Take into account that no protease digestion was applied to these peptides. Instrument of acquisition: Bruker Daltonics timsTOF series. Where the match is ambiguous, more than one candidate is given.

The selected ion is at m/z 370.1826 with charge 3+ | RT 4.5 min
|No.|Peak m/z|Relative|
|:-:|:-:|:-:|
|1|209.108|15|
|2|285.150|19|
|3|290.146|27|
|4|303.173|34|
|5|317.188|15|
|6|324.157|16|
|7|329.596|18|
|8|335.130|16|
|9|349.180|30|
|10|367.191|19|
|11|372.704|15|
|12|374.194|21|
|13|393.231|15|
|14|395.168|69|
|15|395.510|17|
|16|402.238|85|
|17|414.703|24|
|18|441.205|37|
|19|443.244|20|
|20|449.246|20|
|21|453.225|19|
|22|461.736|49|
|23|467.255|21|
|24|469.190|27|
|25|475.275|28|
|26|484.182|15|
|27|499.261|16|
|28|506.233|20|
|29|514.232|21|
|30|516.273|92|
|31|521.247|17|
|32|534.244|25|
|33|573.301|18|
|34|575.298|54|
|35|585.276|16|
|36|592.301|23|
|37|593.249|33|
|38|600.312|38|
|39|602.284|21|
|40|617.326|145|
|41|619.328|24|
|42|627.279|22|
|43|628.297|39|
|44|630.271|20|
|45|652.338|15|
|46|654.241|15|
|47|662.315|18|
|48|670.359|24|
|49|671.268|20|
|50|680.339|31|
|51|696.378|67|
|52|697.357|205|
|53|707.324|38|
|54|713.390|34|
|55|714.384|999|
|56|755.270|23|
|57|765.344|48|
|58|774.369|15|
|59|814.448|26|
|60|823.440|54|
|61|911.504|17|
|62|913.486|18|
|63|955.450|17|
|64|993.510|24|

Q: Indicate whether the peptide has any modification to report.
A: Modifications to report: none.

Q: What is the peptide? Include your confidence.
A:
  DAAHPTNVQR | 0.99

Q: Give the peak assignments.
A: 303.17 = y2, 402.24 = y3, 516.27 = y4, 617.33 = y5, 714.38 = y6, 461.74 = y8++, 993.51 = y9, 395.17 = b4, 593.25 = b6, 707.32 = b7, 499.26 = y4-NH3, 600.31 = y5-NH3, 696.38 = y6-H2O, 697.36 = y6-NH3, 349.18 = y6-NH3++, 453.23 = y8-NH3++